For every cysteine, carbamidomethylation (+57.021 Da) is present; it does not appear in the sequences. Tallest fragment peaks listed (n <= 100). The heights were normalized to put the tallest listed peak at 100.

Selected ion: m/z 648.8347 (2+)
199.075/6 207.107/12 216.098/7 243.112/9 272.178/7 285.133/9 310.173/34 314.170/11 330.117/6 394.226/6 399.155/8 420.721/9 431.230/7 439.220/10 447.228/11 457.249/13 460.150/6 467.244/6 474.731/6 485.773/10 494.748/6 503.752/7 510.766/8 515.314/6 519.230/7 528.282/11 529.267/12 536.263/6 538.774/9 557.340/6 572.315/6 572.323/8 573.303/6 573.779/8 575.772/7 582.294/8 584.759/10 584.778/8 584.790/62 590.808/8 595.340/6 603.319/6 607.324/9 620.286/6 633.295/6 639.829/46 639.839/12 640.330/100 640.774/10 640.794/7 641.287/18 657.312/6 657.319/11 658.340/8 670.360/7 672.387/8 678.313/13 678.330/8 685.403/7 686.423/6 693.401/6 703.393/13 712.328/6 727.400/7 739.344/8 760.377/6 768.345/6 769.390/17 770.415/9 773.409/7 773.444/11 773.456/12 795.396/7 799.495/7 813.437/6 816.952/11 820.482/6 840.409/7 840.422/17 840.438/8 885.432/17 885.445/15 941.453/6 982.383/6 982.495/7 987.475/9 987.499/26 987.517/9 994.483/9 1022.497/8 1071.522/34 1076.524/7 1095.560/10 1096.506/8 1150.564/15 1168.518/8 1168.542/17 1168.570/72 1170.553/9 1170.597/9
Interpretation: KPWDIEAFYK (very high, 99%)
Molecular formula: C64H89N13O16
Calculated monoisotopic mass: 1295.6550 Da
Backbone bonds with an ion: 9 of 9
From protein: Glutamyl-tRNA(Gln) amidotransferase subunit E (gatE, A0ABY6HRA0)
Residues: 478-487
Organism: Candidatus Lokiarchaeum
Precursor neutral mass: 1295.655 Da
Order not fixed by the main ion series: none
Interpreted peaks: [(310.17, "y2+"), (314.17, "int. IEA"), (394.23, "b3-H2O+"), (420.72, "b7++"), (457.25, "y3+"), (528.28, "y4+"), (536.26, "y8++"), (575.77, "b9++"), (584.79, "y9++"), (639.83, "p-H2O++"), (640.33, "p-NH3++"), (657.32, "y5+"), (712.33, "int. PWDIEA"), (769.39, "b6+"), (770.42, "y6+"), (840.42, "b7+"), (885.43, "y7+"), (987.50, "b8+"), (1071.52, "y8+"), (1150.56, "b9+"), (1168.57, "y9+")]

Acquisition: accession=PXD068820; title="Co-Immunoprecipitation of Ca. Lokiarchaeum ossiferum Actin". The sample was taken from Candidatus Lokiarchaeum ossiferum. Sample conditions: material: formaldehyde-crosslinked cell lysate; treatment: IgG beads (control); extract: immunoprecipitation, on-bead digest. Cleavage enzyme: trypsin. Note that the instrument was timsTOF HT.